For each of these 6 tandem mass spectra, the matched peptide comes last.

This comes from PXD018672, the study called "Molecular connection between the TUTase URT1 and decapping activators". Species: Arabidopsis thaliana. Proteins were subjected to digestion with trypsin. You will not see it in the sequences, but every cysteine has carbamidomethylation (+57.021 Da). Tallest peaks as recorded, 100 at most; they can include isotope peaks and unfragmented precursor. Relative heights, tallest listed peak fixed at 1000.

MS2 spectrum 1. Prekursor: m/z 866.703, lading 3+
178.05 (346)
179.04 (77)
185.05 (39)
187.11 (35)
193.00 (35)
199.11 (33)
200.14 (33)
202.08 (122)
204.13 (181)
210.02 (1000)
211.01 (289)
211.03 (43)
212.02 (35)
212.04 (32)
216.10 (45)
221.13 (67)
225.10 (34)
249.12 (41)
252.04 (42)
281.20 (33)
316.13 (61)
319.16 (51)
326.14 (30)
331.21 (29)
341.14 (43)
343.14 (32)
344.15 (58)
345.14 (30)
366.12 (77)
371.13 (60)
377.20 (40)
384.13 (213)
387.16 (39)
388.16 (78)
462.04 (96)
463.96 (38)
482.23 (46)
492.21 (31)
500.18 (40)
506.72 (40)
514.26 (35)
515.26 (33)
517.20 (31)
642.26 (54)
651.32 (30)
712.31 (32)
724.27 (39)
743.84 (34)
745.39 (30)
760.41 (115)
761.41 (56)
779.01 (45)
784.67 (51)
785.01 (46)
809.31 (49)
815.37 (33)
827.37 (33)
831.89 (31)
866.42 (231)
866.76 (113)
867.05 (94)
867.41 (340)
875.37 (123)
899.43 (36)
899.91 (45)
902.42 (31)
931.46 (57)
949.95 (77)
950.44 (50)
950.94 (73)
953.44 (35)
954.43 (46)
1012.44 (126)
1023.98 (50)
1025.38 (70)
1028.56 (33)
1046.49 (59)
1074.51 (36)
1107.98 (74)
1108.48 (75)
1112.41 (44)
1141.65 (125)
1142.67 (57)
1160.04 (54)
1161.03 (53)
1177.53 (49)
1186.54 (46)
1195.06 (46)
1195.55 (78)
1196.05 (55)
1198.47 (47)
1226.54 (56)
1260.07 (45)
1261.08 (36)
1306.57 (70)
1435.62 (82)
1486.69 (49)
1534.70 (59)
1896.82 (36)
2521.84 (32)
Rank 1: MDHPENWDSPYTLHYTEYDGK (confident, 99%)
Peak assignments:
204.13,y2
319.16,y3
482.23,y4
712.31,y6
875.37,y7
1012.44,y8
506.72,y8 2+
1226.54,y10
1486.69,y12
743.84,y12 2+
1107.98,y18 2+
784.67,y19 3+
384.13,b3
724.27,b6
1025.38,b8
1112.41,b9
187.11,y2-NH3
366.12,b3-H2O
1108.48,y18 2+ 13C

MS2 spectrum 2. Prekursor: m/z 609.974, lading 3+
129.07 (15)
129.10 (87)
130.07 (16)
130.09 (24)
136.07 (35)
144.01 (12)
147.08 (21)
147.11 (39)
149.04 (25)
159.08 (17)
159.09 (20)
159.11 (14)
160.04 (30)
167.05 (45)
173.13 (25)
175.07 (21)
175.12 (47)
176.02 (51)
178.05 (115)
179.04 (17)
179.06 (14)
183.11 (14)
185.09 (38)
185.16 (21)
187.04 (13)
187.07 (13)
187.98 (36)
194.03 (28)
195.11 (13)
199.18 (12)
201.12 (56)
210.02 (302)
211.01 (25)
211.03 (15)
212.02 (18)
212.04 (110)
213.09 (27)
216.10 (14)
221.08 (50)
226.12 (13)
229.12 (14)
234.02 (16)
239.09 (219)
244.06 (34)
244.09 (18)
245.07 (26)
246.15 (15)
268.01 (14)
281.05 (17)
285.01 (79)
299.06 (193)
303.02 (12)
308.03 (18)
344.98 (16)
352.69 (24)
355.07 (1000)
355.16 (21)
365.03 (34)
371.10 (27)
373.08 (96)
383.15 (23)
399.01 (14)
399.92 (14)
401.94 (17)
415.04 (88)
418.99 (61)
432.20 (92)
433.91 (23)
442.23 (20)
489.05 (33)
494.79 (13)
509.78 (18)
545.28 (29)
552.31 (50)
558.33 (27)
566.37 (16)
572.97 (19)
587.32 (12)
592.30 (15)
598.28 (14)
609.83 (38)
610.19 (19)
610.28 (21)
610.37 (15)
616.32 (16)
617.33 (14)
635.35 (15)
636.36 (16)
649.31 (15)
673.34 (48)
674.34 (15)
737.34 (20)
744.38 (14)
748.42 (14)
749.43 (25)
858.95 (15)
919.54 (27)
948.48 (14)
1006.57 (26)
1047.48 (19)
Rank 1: SSSLVGHITSDAGALPCR (fairly confident, 90%)
Peak assignments:
175.12,y1
432.20,y3
545.28,y4
616.32,y5
673.34,y6
744.38,y7
1047.48,y10
649.31,y12 2+
175.07,b2
244.09,b3-H2O
147.08,a2
674.34,y6 13C

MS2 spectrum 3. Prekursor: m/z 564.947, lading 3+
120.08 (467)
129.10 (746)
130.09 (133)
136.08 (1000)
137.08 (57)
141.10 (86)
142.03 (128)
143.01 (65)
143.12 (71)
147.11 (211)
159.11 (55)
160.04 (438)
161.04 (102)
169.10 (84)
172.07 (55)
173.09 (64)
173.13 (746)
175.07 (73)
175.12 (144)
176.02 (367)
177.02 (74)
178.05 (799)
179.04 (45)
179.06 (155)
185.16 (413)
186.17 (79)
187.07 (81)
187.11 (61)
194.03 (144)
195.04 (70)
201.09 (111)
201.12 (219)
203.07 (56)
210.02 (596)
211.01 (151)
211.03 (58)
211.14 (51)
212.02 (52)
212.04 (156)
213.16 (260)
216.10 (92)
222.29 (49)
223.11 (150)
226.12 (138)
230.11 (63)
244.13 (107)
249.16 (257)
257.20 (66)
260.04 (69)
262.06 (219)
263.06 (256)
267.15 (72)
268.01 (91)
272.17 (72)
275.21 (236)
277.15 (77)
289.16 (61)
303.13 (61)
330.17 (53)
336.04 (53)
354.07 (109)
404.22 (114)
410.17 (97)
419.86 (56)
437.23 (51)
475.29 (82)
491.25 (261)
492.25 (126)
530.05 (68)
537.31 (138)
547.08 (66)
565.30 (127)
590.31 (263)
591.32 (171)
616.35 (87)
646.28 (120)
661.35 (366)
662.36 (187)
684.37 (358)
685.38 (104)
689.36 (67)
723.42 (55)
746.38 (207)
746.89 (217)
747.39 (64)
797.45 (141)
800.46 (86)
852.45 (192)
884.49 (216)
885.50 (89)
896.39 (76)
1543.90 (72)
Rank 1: DSNKNSYSIFFDKK (confident, 99%)
Peak assignments:
147.11,y1
275.21,y2
537.31,y4
684.37,y5
797.45,y6
884.49,y7
203.07,b2
223.11,b4 2+
646.28,b6
896.39,b8
129.10,y1-H2O
130.09,y1-NH3
257.20,y2-H2O
187.11,y3-NH3 2+
175.07,a2
410.17,int(FFD)
120.08,Imm-F
136.08,Imm-Y
137.08,Imm-Y 13C
885.50,y7 13C

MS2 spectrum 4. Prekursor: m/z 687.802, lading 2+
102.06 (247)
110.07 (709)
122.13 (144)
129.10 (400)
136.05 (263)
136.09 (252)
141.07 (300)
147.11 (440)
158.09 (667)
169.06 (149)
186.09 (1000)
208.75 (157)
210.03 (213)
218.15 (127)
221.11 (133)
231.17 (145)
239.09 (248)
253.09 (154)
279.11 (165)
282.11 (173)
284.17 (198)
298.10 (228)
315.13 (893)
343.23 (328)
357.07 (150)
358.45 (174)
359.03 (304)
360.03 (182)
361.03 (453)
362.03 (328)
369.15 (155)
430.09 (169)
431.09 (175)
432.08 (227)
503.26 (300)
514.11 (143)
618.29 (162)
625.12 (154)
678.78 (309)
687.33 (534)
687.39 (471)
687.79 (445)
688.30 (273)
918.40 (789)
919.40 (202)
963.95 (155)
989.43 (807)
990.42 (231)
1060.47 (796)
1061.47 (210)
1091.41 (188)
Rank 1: NAEAAGNEDCPVK (confident, 99%)
Peak assignments:
147.11,y1
343.23,y3
503.26,y4
618.29,y5
918.40,y8
989.43,y9
1060.47,y10
186.09,b2
315.13,b3
129.10,y1-H2O
169.06,b2-NH3
298.10,b3-NH3
158.09,a2
102.06,Imm-E
1061.47,y10 13C

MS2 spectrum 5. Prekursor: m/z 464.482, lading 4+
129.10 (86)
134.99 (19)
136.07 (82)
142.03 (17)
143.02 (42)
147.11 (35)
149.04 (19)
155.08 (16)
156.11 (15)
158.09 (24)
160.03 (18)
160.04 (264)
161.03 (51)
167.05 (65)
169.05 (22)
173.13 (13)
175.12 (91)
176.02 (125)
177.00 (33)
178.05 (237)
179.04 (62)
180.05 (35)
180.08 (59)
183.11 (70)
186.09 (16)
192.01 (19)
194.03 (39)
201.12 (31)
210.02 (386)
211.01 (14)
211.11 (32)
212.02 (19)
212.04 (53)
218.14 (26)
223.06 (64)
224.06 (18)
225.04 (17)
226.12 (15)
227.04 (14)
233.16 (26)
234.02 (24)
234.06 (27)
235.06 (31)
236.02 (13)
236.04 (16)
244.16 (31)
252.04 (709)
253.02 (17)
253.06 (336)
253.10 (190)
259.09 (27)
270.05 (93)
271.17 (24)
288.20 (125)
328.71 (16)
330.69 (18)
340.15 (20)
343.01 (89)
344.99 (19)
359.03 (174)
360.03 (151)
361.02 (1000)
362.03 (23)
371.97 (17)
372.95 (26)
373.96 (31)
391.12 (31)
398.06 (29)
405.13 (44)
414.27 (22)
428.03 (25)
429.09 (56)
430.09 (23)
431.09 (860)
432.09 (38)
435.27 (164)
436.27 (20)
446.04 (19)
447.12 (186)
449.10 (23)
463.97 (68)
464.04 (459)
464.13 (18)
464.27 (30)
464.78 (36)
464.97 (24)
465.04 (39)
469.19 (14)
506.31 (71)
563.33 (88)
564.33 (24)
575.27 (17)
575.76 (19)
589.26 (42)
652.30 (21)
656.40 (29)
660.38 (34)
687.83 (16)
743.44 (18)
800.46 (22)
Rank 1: EVEECKKEYPGAFIR (fairly confident, 90%)
Peak assignments:
175.12,y1
288.20,y2
435.27,y3
218.14,y3 2+
506.31,y4
563.33,y5
660.38,y6
330.69,y6 2+
158.09,y1-NH3
271.17,y2-NH3
211.11,b2-H2O
340.15,b3-H2O
469.19,b4-H2O
589.26,b9-H2O 2+
201.12,a2
136.07,Imm-Y
436.27,y3 13C
564.33,y5 13C

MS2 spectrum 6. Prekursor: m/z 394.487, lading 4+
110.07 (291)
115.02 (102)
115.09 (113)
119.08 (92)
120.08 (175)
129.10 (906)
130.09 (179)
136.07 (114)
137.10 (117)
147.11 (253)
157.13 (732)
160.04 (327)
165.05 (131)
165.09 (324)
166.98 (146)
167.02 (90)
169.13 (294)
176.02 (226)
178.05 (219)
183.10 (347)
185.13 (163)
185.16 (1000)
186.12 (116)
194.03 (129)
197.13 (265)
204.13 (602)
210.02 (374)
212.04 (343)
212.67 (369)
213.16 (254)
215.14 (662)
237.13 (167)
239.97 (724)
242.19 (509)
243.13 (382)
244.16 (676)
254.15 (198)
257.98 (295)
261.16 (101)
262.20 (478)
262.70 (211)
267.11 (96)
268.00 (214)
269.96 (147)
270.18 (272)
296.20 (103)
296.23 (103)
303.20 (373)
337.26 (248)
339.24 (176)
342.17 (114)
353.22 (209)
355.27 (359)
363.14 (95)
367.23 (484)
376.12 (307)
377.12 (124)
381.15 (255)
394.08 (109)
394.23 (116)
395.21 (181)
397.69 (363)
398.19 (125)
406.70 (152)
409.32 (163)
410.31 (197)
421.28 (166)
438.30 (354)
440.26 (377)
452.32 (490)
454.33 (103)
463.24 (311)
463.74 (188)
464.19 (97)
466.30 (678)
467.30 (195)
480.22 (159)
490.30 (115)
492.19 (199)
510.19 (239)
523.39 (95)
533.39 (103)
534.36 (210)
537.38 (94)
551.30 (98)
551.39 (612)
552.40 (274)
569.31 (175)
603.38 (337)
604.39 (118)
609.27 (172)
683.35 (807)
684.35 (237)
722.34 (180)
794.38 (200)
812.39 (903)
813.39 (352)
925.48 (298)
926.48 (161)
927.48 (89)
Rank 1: LKIPVVLENEHVGK (confident, 99%)
Peak assignments:
147.11,y1
204.13,y2
303.20,y3
440.26,y4
569.31,y5
683.35,y6
342.17,y6 2+
812.39,y7
406.70,y7 2+
925.48,y8
463.24,y8 2+
242.19,b2
355.27,b3
452.32,b4
551.39,b5
129.10,y1-H2O
130.09,y1-NH3
186.12,y2-H2O
794.38,y7-H2O
397.69,y7-H2O 2+
337.26,b3-H2O
169.13,b3-H2O 2+
533.39,b5-H2O
534.36,b5-NH3
523.39,a5
296.20,int(PVV)
339.24,int(KIP)
363.14,int(NEH-H2O)
381.15,int(NEH)
438.30,int(KIPV)
480.22,int(NEHV)
510.19,int(ENEH)
110.07,Imm-H
398.19,y7-H2O 2+ 13C
463.74,y8 2+ 13C
552.40,b5 13C
684.35,y6 13C
813.39,y7 13C
926.48,y8 13C
927.48,y8 13C2